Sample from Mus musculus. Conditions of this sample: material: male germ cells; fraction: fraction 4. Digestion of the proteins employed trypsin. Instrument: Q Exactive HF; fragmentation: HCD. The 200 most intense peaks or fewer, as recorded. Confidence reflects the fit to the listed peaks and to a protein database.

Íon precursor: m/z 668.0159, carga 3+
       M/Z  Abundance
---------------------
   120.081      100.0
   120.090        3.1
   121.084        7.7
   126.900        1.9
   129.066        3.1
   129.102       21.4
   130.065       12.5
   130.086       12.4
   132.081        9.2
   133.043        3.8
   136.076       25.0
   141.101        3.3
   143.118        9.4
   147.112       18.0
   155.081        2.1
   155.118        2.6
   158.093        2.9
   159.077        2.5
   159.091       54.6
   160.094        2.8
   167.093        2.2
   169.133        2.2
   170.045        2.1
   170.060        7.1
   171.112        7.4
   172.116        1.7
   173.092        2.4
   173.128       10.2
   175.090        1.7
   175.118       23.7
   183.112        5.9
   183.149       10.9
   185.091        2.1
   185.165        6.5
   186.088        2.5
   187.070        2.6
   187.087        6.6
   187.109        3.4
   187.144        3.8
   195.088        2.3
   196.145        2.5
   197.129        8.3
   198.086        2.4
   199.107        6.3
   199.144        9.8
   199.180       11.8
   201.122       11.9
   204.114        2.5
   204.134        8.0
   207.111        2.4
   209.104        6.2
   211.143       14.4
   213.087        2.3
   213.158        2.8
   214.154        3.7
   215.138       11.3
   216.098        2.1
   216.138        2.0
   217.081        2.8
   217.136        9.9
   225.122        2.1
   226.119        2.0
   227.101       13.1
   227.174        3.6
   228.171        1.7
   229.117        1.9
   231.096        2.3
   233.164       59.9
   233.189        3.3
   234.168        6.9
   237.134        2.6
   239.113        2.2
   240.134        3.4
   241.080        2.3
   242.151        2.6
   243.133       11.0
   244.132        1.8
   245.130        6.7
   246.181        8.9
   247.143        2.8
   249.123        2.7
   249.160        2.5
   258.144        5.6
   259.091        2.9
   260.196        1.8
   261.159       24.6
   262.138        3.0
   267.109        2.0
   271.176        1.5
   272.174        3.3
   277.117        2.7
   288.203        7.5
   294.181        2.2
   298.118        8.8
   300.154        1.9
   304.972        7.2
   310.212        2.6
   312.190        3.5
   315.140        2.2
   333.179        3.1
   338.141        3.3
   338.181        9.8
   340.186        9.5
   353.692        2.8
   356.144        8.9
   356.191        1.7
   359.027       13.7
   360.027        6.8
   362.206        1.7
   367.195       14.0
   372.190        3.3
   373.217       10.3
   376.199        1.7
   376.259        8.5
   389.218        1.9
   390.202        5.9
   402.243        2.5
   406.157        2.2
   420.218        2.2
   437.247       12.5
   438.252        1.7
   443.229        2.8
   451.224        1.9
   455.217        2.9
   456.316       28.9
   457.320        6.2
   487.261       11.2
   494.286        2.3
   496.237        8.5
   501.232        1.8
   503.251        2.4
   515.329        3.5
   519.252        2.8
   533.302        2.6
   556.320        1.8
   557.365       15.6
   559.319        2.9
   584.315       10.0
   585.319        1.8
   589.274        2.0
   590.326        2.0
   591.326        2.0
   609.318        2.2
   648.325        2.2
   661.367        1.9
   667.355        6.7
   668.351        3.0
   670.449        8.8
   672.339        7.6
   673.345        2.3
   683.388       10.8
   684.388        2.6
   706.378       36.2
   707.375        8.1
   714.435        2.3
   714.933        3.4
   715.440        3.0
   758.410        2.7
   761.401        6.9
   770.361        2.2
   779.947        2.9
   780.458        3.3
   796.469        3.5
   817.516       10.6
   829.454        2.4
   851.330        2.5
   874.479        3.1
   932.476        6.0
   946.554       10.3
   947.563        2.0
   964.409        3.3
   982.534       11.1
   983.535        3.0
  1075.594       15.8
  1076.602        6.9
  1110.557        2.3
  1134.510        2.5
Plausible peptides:
1. SLHVFVLGEWQPLEYGK [99%]
Calculated mass: 2001.0360 Da
Mass error: -5.1 ppm
Share of listed intensity explained: 35%
From protein: Acyl-CoA 6-desaturase (Fads2, Q9Z0R9)
Protein positions: 235-251
Organism: Mus musculus
Peak annotations: y1 at 147.112 | y2 at 204.134 | y3 at 367.195 | y4 at 496.237 | y5 at 609.318 | y6 at 706.378 | y6 2+ at 353.692 | b2 at 201.122 | b3 at 338.181 | b4 at 437.247 | b5 at 584.315 | b6 at 683.388 | b7 at 796.469 | b9 at 982.534 | y1-H2O at 129.102 | y1-NH3 at 130.086 | y2-NH3 at 187.109 | b2-H2O at 183.112 | a2 at 173.128 | a5 at 556.320 | int(LGE) at 300.154 | int(PLE) at 340.186 | int(PLEY) at 503.251 | Imm-F at 120.081 | Imm-Y at 136.076 | Imm-W at 159.091 | Imm-F 13C at 121.084 | Imm-W 13C at 160.094 | b4 13C at 438.252 | b5 13C at 585.319 | b6 13C at 684.388 | b9 13C at 983.535